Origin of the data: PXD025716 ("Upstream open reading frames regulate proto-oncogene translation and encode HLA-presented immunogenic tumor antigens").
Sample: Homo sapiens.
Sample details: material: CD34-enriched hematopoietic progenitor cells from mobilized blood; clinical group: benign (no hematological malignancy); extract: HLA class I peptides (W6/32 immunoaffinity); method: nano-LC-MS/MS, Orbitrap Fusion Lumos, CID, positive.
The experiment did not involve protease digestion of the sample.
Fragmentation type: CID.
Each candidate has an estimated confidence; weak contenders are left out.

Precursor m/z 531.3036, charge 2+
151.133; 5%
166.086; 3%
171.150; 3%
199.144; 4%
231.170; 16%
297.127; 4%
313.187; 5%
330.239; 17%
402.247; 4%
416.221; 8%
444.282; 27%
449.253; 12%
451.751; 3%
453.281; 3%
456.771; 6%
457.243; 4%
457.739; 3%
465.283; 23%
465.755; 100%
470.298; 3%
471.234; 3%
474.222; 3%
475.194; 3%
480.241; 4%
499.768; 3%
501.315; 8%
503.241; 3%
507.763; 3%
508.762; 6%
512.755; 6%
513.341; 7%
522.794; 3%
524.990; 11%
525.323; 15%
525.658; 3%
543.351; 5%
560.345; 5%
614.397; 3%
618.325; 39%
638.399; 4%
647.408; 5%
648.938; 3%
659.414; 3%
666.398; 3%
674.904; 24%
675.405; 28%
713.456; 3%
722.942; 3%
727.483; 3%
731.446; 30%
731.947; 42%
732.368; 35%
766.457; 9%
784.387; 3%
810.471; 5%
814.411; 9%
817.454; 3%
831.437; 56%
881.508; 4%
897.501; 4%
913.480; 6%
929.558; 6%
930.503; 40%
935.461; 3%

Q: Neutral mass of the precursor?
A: That works out to 1060.593 Da: (m/z − 1.00728) × 2.

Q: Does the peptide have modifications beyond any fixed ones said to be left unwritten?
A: No reportable modification.

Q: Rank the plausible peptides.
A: IYNQVNVVL
Match confidence: very high

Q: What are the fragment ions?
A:
* 231.170 = y2
* 313.187 = internal VNV
* 330.239 = y3
* 444.282 = y4
* 522.794 = precursor-NH3++
* 543.351 = y5
* 618.325 = b5
* 732.368 = b6
* 814.411 = b7-NH3
* 831.437 = b7
* 913.480 = b8-NH3
* 930.503 = b8

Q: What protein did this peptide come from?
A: CYFIP-related Rac1 interactor B (CYRIB, Q9NUQ9), residues 35 to 43.